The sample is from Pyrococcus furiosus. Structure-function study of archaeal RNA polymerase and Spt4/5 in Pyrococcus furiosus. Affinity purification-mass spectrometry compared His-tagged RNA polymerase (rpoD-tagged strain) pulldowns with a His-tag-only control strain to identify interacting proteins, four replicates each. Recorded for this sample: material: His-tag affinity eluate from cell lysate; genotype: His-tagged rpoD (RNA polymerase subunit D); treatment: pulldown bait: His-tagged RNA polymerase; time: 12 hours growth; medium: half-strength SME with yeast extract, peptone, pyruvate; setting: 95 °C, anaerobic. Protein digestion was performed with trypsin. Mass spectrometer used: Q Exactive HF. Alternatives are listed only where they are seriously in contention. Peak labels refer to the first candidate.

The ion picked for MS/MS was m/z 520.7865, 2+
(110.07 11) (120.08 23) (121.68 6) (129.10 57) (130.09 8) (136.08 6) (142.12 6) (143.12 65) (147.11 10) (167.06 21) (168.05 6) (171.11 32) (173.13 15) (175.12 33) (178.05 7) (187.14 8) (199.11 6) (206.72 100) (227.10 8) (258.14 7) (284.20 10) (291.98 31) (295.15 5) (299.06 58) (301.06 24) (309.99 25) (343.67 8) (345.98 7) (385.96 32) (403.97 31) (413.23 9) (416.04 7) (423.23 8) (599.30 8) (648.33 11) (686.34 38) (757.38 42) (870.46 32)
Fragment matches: y1 +R 175.12 | y3 +TH 413.23 | y4 +W 599.30 | y5 +S 686.34 | y5^2 343.67 | y6 +A 757.38 | y7 +I 870.46 | b2 +AV 171.11 | b3 +I 284.20 | y2-NH3 295.15 | a2 143.12 | imm. H 110.07
Ranked matches: {"AVIASWTHR": 0.99}
PTMs: none
Elemental formula: C47H73N15O12
Precursor error: +2.0 ppm
Organism: Pyrococcus furiosus